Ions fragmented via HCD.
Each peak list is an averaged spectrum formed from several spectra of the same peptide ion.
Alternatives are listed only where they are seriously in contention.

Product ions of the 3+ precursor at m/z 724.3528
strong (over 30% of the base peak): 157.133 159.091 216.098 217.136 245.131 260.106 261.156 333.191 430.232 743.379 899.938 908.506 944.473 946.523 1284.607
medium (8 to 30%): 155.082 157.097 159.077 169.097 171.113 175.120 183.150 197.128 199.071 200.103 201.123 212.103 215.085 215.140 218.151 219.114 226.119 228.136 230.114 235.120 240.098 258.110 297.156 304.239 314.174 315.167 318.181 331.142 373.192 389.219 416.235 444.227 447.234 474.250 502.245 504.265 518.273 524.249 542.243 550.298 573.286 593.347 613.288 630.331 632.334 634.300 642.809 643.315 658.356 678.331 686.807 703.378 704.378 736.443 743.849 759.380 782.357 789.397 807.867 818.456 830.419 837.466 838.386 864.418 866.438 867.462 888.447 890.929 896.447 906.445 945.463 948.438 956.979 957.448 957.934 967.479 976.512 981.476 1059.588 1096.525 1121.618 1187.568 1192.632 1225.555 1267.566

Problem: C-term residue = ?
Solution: K = lysine.

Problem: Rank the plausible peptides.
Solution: {"GAMIAIELFEDGDHNKPDAK": 0.98}

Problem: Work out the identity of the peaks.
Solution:
ion	m/z
y2-NH3	201.123
y2	218.151
b3	260.106
internal-AIE	314.174
y3-H2O	315.167
b4	373.192
a5	416.235
y4	430.232
b5	444.227
y11++	613.288
y12++	686.807
y13++	743.379
y14++	807.867
y15++	864.418
y16-H2O++	890.929
y16++	899.938
y8-H2O	906.445
b9	946.523
y9	981.476
y10	1096.525
y11	1225.555
Probable co-eluting peptide: SQVPFAWAPGWNSPQAWNK, charge 3, m/z 724.35; its peaks: b2 216.098, y2 261.156, y3 447.234, y4 518.273, b6 630.331, y7 830.419, y8 944.473, y10 1187.568, y11 1284.607